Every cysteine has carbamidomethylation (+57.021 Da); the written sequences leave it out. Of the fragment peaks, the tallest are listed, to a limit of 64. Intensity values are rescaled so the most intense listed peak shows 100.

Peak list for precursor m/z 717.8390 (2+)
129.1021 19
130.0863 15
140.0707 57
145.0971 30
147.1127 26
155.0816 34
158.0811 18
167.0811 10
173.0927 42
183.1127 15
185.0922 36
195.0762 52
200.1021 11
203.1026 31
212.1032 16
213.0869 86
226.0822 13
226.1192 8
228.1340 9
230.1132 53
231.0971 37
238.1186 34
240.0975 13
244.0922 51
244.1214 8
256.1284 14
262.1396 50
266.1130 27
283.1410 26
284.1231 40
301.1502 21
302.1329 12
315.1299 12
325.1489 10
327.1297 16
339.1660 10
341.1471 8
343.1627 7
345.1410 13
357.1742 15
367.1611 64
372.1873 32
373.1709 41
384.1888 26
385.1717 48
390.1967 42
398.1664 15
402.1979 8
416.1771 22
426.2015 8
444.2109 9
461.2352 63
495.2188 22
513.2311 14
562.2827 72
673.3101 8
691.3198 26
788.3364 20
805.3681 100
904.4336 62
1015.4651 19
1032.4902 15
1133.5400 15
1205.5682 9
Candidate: ETATQVNETAQDK
Confidence: firm, 99%
Modified residues: none
Formula: C57H95N17O26
Mass error: +0.0 ppm
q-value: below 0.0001
Observed mass: 1433.663 Da
Interpreted peaks:
129.1021 19 y1-H2O
130.0863 15 y1-NH3
140.0707 57 ?
145.0971 30 int. TA-CO
147.1127 26 y1
155.0816 34 int. TA-H2O
158.0811 18 ?
167.0811 10 ?
173.0927 42 int. TA
183.1127 15 ?
185.0922 36 ?
195.0762 52 ?
200.1021 11 int. AQ
203.1026 31 a2
212.1032 16 int. TQ-H2O
213.0869 86 b2-H2O
226.0822 13 int. NE-H2O
226.1192 8 ?
228.1340 9 int. QV
230.1132 53 int. TQ
231.0971 37 b2
238.1186 34 ?
240.0975 13 ?
244.0922 51 int. NE
244.1214 8 ?
256.1284 14 ?
262.1396 50 y2
266.1130 27 ?
283.1410 26 int. ATQ-H2O
284.1231 40 b3-H2O
301.1502 21 int. ATQ
302.1329 12 b3
315.1299 12 int. AQD
325.1489 10 int. VNE-H2O
327.1297 16 int. NET-H2O
339.1660 10 ?
341.1471 8 ?
343.1627 7 int. VNE
345.1410 13 int. NET
357.1742 15 ?
367.1611 64 ?
372.1873 32 y3-H2O
373.1709 41 y3-NH3
384.1888 26 ?
385.1717 48 b4-H2O
390.1967 42 y3
398.1664 15 ?
402.1979 8 int. TATQ
416.1771 22 int. NETA
426.2015 8 ?
444.2109 9 y4-NH3
461.2352 63 y4
495.2188 22 ?
513.2311 14 b5-H2O
562.2827 72 y5
673.3101 8 y6-H2O
691.3198 26 y6
788.3364 20 y7-NH3
805.3681 100 y7
904.4336 62 y8
1015.4651 19 y9-NH3
1032.4902 15 y9
1133.5400 15 y10
1205.5682 9 ?

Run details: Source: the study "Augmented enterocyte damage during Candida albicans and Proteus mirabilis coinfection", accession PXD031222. Organisms in this study: Candida albicans and Proteus mirabilis HI4320. Experimental condition: strain: HI4320; medium: KBM cell culture medium; treatment: none (unconditioned medium); time: 5 h. Proteins were subjected to digestion with trypsin. Instrument used: Q Exactive HF.